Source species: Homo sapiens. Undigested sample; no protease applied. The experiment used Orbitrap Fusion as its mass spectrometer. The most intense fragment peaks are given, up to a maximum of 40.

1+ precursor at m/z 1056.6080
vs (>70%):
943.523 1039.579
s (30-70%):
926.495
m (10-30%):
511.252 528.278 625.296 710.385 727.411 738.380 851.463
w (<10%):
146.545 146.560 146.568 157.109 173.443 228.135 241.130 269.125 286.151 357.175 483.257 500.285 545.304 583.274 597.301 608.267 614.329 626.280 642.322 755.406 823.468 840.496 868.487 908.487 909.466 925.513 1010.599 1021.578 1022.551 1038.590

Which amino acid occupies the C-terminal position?
The residue is leucine or isoleucine (L/I).

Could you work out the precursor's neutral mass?
First m/z − 1.00728, then × 1: 1055.601 Da.

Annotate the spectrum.
m/z 286.151: b2 +RE
m/z 528.278: b4 +LE
m/z 642.322: b5 +N
m/z 755.406: b6 +L
m/z 868.487: b7 +I
m/z 925.513: b8 +G
m/z 511.252: b4-NH3
m/z 625.296: b5-NH3
m/z 738.380: b6-NH3
m/z 851.463: b7-NH3
m/z 908.487: b8-NH3
m/z 500.285: a4
m/z 614.329: a5
m/z 727.411: a6
m/z 840.496: a7
m/z 1038.590: parent-H2O
m/z 1039.579: parent-NH3
m/z 228.135: internal NL
m/z 357.175: internal LEN

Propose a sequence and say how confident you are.
RELENLIGI
Confidence in the match: high

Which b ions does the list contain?
b2, b4, b5, b6, b7 and b8.

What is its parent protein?
Centromere protein R (ITGB3BP, Q13352), residues 117 to 125.

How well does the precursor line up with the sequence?
The m/z should be 1056.6048 in theory, so the error is +3.0 ppm.

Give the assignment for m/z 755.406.
The peak at m/z 755.406 comes from b6, that is, the first 6 residues (RELENL), charge 1+.